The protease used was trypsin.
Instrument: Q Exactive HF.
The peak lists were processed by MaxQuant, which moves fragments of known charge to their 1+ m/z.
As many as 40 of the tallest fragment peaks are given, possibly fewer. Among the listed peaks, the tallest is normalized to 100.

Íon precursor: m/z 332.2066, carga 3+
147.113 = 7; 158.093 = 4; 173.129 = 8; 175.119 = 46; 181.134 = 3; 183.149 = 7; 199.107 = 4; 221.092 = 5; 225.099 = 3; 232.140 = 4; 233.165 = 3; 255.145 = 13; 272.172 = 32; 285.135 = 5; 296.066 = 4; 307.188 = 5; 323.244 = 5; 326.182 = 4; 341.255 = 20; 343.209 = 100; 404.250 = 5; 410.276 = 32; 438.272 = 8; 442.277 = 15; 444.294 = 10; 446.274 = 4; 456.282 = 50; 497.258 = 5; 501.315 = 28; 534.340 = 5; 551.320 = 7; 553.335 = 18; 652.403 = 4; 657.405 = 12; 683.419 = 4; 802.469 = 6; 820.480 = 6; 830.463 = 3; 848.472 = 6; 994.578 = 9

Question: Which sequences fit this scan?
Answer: KVIDPVAPR (99%)

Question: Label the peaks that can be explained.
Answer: {"175.119": "y1+", "272.172": "y2+", "343.209": "y3+", "442.277": "y4+", "341.255": "b3+", "456.282": "b4+", "553.335": "b5+", "652.403": "b6+", "158.093": "y1-NH3+", "255.145": "y2-NH3+", "326.182": "y3-NH3+", "323.244": "b3-H2O+", "438.272": "b4-H2O+"}

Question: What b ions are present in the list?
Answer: b3, b4, b5 and b6.

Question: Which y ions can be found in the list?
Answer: y1, y2, y3 and y4.

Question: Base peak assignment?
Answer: m/z: 343.209 | Ion: y3+ | Description: the last 3 residues (APR), charge 1+

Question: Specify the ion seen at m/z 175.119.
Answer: The ion observed at m/z 175.119 is y1+. It represents the last residue (R), charge 1+.